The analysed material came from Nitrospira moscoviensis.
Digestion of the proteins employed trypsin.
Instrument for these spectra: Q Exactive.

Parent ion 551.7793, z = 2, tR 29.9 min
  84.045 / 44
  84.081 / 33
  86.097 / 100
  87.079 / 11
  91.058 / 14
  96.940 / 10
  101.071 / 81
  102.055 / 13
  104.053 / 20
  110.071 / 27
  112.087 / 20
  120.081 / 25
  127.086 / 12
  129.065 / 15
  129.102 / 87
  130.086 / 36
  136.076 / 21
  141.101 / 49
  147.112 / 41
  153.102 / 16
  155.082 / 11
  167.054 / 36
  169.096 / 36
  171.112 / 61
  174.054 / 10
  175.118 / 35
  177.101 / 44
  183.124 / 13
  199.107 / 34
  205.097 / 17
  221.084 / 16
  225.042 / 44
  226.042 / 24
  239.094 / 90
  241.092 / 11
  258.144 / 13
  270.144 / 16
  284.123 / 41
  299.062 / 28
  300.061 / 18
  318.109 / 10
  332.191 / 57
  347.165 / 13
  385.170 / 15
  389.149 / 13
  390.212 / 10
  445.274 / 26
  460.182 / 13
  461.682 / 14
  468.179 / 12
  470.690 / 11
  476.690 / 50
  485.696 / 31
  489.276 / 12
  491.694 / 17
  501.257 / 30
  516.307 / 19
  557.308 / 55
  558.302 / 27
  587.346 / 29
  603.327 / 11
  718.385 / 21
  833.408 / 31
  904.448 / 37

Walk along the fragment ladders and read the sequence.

The neutral mass is 1101.544 Da for the 2+ precursor at m/z 551.7793.

y ions in order from the C-terminus, measured from water plus a proton (19.018):
y1 147.112: +128.094 = K
y3 332.191: +185.079 = possibly A + N, or G + Q (order not shown)
y4 445.274: +113.083 = L/I
y5 516.307: +71.033 = A
y6 587.346: +71.039 = A
y7 718.385: +131.039 = M
y8 833.408: +115.023 = D
y9 904.448: +71.040 = A
Remaining mass between the last y ion and MH+: 198.10 = possibly P + T (order not shown)

The b-ion series, read from the N-terminus, with a start of 1.007 (one proton):
b2 199.107: +198.100 = possibly P + T (order not shown)
b3 270.144: +71.037 = A
b4 385.170: +115.026 = D

From these steps alone: <198.100>ADMAAL<185.079>K. Each L may be isoleucine.

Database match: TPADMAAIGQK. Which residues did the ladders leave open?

198.100: TP, 198.100 by calculation
185.079: GQ, 185.080 by calculation
The peptide's calculated mass is 1101.549 Da.

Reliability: 0.99
Identified fragments:
147.112 → y1 +K
332.191 → y3 +GQ
445.274 → y4 +I
516.307 → y5 +A
587.346 → y6 +A
718.385 → y7 +M
833.408 → y8 +D
904.448 → y9 +A
501.257 → y10²⁺ +P
199.107 → b2 +TP
270.144 → b3 +A
385.170 → b4 +D
129.102 → y1-H2O
130.086 → y1-NH3
258.144 → y2-NH3
171.112 → a2
284.123 → int. PAD
318.109 → int. ADM
389.149 → int. ADMA
84.045 → imm(Q-NH3)
84.081 → imm(K-NH3)
86.097 → imm(L/I)
101.071 → imm(Q)
104.053 → imm(M)